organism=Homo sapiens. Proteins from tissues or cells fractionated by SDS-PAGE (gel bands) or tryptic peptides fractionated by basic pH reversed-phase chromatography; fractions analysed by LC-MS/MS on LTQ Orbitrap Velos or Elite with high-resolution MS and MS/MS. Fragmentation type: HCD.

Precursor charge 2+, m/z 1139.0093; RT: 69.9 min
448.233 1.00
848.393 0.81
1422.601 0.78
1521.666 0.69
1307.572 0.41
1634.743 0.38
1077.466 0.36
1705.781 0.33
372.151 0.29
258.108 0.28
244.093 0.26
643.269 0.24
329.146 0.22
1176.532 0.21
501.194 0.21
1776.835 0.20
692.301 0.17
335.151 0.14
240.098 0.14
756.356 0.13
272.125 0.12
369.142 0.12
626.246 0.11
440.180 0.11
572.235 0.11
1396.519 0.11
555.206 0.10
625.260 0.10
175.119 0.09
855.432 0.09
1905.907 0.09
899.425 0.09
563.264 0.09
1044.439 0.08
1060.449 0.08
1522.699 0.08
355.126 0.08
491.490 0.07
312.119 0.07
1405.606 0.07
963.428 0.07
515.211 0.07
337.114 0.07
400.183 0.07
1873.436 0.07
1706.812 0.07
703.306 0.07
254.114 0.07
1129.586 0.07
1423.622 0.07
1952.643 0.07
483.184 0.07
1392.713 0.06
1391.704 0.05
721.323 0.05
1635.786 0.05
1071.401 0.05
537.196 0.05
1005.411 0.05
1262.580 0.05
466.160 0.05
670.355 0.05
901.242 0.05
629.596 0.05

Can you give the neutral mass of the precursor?
From (m/z − 1.00728) × 2 we get 2276.004 Da.

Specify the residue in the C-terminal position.
Cysteine (C)

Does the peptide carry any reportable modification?
Modified: yes (carbamidomethylation on C20).

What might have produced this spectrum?
DQQEAALVDMVNDGVEDLRC(+57.02) (very high, 99%)

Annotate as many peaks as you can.
  240.098 int(QE-H2O)
  244.093 b2
  254.114 int(EAA-H2O)
  258.108 int(QE)
  272.125 int(EAA)
  329.146 int(QEA)
  335.151 y2
  355.126 b3-NH3
  372.151 b3
  400.183 int(QEAA)
  448.233 y3
  483.184 b4-H2O
  501.194 b4
  555.206 b5-NH3
  563.264 y4
  572.235 b5
  625.260 b6-H2O
  626.246 b6-NH3
  643.269 b6
  692.301 y5
  756.356 b7
  848.393 y7
  855.432 b8
  963.428 y8
  1060.449 y9-NH3
  1077.466 y9
  1176.532 y10
  1307.572 y11
  1422.601 y12
  1521.666 y13
  1634.743 y14
  1705.781 y15
  1776.835 y16

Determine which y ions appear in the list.
y2, y3, y4, y5, y7, y8, y9, y10, y11, y12, y13, y14, y15 and y16.

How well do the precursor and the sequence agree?
m/z (calc) = 1139.0097; error = -0.4 ppm.

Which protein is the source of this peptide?
Glutathione S-transferase P (GSTP1, P09211), residues 83 to 102.